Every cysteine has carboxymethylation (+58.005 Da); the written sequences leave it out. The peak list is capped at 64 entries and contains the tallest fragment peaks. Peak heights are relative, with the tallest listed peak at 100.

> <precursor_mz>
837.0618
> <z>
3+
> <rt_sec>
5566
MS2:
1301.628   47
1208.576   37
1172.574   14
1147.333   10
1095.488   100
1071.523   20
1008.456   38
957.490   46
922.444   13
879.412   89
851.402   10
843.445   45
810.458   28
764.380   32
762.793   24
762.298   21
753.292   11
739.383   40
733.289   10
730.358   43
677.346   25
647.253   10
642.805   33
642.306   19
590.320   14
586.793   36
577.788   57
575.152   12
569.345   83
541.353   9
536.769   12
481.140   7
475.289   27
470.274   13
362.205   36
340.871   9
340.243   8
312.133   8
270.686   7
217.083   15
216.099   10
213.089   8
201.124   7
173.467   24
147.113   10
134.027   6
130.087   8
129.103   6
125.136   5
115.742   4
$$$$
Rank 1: RAELVCLNNTEISEN[Deamidated]SSDLSQK, 99%
Modified residues: deamidation on N15
Formula: C101H169N29O43S
Error: -0.6 ppm
Cleavages seen: 17 of 21
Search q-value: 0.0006
Protein: Ankycorbin (RAI14, Q9P0K7)
Position in protein: 463-484
Observed mass: 2508.164 Da
Order not shown by the fragments: R1-L4, S20-Q21
Peak annotations:
147.11 y1
362.21 y3
475.29 y4
590.32 y5
677.35 y6
764.38 y7
879.41 y8
1008.46 y9
1095.49 y10
1208.58 y11
470.27 b4
569.35 b5
730.36 b6
843.45 b7
957.49 b8
1071.52 b9
1172.57 b10
586.79 b10^2+
1301.63 b11
129.10 y1-H2O
130.09 y1-NH3
577.79 b10-H2O^2+
642.31 b11-H2O^2+
642.81 b11-NH3^2+
201.12 internal-IS
216.10 internal-NT
217.08 internal-SE

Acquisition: The biological material was derived from Homo sapiens. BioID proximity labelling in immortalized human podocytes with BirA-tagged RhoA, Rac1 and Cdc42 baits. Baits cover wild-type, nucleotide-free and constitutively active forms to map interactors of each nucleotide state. Sample details: material: immortalized podocytes, streptavidin pulldown; treatment: BioID bait Rac1; genotype: nucleotide-free mutant. Digestion: trypsin. The instrument was Orbitrap Fusion.